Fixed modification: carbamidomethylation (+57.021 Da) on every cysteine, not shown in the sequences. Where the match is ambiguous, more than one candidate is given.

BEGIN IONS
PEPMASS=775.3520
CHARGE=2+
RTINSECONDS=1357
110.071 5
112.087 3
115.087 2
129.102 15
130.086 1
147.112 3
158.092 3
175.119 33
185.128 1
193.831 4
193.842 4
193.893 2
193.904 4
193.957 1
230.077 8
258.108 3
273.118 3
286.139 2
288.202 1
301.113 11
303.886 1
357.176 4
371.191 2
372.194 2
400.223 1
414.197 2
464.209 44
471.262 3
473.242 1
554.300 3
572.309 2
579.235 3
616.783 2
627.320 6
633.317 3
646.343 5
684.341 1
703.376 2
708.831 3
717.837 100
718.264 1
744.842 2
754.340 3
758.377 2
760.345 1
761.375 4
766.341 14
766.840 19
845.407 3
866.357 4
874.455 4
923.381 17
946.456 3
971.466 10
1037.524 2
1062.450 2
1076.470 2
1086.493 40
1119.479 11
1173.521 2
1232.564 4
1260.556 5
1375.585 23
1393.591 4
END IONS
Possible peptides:
#1 DGGALGRGPW[+3.9949]DSSDR | strong
Modifications: oxidation to kynurenine on W10 | Calculated mass: 1548.6917 Da | Mass error: -1.5 ppm | Share of listed intensity explained: 78% | Backbone bonds with an ion: 11 of 14 | Protein's organism: Homo sapiens | Measured neutral mass: 1548.689 Da | Order not shown by the fragments: G6-R7, P9-W10
Fragment ions: immonium R-NH3 = 112.087; y1-NH3 = 158.092; y1 = 175.119; internal-AL = 185.128; b3 = 230.077; y2-NH3 = 273.118; b4 = 301.113; b5 = 414.197; y4 = 464.209; y5 = 579.235; y11-NH3²⁺ = 616.783; b7 = 627.320; b8 = 684.341; y14-H2O²⁺ = 708.831; y14²⁺ = 717.837; prec-H2O²⁺ = 766.341; prec-NH3²⁺ = 766.840; y7 = 866.357; y8 = 923.381; b10 = 971.466; y9-NH3 = 1062.450; b11 = 1086.493; y10-NH3 = 1119.479; b12 = 1173.521; y11-NH3 = 1232.564; b13 = 1260.556; b14 = 1375.585

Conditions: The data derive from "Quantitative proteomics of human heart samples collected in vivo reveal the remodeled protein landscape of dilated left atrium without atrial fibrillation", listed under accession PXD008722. Source organism: Homo sapiens. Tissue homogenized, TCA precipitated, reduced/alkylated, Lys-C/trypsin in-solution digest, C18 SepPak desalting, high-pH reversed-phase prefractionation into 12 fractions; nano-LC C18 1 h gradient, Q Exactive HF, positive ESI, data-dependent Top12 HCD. Protease: trypsin. Fragmentation: HCD.